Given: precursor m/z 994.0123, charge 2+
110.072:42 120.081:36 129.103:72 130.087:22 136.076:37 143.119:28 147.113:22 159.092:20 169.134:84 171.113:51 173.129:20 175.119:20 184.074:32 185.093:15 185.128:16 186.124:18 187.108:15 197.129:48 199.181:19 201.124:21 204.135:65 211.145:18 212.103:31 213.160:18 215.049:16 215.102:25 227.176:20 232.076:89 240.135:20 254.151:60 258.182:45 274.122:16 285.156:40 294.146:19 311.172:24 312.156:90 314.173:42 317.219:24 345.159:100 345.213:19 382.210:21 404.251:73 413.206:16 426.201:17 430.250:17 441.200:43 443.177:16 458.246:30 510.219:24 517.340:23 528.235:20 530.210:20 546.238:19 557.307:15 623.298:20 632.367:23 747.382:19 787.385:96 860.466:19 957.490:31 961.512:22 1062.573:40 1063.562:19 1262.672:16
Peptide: VANPVDESITTLDDISIGK
Estimated confidence: 99%
Other candidates: none
Modifications: none; Monoisotopic mass: 1986.0157 Da; Error: -2.9 ppm; Matched intensity: 38%; Cleavages seen: 14 of 18; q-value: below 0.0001; Stretches of unproven order: V1-A2, V5-E7, S8-I9
Peak identities:
  129.103 y1-H2O
  130.087 y1-NH3
  143.119 a2
  147.113 y1
  171.113 b2
  186.124 y2-H2O
  187.108 y2-NH3
  204.135 y2
  285.156 b3
  311.172 int(NPV)
  312.156 int(PVD)
  317.219 y3
  382.210 b4
  404.251 y4
  426.201 int(NPVD)
  441.200 int(PVDE)
  517.340 y5
  632.367 y6
  747.382 y7
  860.466 y8
  961.512 y9
  1062.573 y10
  1262.672 y12

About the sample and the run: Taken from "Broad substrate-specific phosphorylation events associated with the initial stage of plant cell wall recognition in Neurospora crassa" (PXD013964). Organism(s): Neurospora crassa. Conditions of this sample: strain: FGSC 2489; genotype: wild type; medium: Vogel's salts, pre-grown on 2% sucrose; treatment: cellobiose; dose: 0.5%; time: 2 minute. Proteins were digested with trypsin. Instrument for these spectra: Q Exactive.